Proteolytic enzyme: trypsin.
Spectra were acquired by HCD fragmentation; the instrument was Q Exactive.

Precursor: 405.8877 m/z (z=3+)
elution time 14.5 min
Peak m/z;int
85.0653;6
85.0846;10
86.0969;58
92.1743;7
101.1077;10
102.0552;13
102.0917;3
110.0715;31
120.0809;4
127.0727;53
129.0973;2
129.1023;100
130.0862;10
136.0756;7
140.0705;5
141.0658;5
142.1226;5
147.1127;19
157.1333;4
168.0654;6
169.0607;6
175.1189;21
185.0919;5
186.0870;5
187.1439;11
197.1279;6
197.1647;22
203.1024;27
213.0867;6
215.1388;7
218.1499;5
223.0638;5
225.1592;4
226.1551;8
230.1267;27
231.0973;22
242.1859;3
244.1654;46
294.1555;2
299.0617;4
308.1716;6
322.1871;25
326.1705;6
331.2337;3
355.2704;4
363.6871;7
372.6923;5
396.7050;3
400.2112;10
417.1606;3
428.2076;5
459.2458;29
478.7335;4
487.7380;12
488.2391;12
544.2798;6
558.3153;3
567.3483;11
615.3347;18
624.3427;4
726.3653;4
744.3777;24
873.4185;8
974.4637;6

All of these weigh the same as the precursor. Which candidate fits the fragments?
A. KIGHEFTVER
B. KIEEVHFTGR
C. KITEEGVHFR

It is C, KITEEGVHFR. The b and y ion matches total 6 for A, 5 for B and 14 for C.

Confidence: secure
Ions assigned: 86.0969 -> Imm-L/I; 101.1077 -> a1; 102.0552 -> Imm-E; 110.0715 -> Imm-H; 120.0809 -> Imm-F; 175.1189 -> y1; 187.1439 -> int IT-CO; 197.1279 -> int IT-H2O; 203.1024 -> int TE-CO; 213.0867 -> int TE-H2O; 215.1388 -> int IT; 225.1592 -> b2-NH3; 230.1267 -> y3^2; 231.0973 -> int TE; 242.1859 -> b2; 294.1555 -> int GVH; 308.1716 -> y5^2; 322.1871 -> y2; 363.6871 -> y6-H2O^2; 372.6923 -> y6^2; 400.2112 -> p-NH3^3; 417.1606 -> int TEEG; 428.2076 -> y7-H2O^2; 459.2458 -> y3; 478.7335 -> y8-H2O^2; 487.7380 -> y8^2; 488.2391 -> y8^2 iso1; 544.2798 -> y9^2; 558.3153 -> y4; 615.3347 -> y5; 726.3653 -> y6-H2O; 744.3777 -> y6; 873.4185 -> y7; 974.4637 -> y8